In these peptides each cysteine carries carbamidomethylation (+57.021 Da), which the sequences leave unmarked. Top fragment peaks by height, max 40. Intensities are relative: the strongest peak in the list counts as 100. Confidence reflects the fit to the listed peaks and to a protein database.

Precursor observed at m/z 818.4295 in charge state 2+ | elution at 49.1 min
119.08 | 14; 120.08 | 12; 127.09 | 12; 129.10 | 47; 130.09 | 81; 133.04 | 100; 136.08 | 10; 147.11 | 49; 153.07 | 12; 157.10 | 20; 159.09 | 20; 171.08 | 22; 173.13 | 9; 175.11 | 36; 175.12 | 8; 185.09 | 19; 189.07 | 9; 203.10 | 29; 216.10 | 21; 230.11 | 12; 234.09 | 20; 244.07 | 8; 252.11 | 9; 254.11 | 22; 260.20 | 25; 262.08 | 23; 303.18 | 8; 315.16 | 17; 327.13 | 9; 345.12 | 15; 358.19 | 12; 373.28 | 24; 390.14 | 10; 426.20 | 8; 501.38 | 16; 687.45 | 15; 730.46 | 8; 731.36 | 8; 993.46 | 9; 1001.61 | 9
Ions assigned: none
Plausible peptides: unassigned

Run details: Proteolysis: trypsin. Precursor fragmentation: HCD.